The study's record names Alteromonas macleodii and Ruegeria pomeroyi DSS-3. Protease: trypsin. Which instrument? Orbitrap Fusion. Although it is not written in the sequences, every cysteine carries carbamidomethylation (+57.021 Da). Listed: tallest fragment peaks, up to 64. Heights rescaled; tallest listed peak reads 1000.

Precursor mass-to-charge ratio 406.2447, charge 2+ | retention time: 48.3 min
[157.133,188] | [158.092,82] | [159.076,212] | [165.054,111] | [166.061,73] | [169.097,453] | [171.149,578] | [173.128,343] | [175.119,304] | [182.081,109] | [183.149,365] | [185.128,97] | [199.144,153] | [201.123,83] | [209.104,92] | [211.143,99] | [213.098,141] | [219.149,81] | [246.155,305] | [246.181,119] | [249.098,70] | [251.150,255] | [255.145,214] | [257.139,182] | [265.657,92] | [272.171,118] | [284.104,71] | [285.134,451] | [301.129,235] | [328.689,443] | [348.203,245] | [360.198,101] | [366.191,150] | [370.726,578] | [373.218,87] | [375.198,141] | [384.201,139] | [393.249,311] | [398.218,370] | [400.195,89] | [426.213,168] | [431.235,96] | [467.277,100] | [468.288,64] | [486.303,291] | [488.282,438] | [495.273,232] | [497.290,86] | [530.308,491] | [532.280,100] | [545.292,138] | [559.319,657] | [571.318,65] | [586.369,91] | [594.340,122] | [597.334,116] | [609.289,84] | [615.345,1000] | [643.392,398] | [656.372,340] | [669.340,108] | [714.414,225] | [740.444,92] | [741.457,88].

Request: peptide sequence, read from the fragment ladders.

The uncharged mass of the precursor at m/z 406.2447 (2+) is 810.475 Da.

y ions, from the C-terminus, starting at water plus a proton (19.018):
y2 246.181: +227.163 = a gap that fits K + V (order open)
y3 393.249: +147.068 = F
y4 530.308: +137.059 = H
y5 643.392: +113.084 = L/I
y6 740.444: +97.052 = P
Gap between the last y ion and the whole peptide (MH+): 71.04 = A

Together the steps give APLHF{227.163}, with each open stretch written as its mass. Mass does not tell L from I, so L stands for either.

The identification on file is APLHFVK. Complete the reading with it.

- VK: calculated 227.163, observed 227.163
Total: 810.475 Da calculated, 810.475 Da from the precursor.

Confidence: almost certain, 99%
Fragment ions:
b2 169.097
y2 246.181
y4++ 265.657
y6++ 370.726
y3 393.249
y4 530.308
y5 643.392
y6 740.444
Likely interfering peptide: DANGFIQHAHTAGGAR (4+, m/z 406.45): y1 175.119, y2 246.155, y4 360.198, y5 431.235, y6 532.280, y7 669.340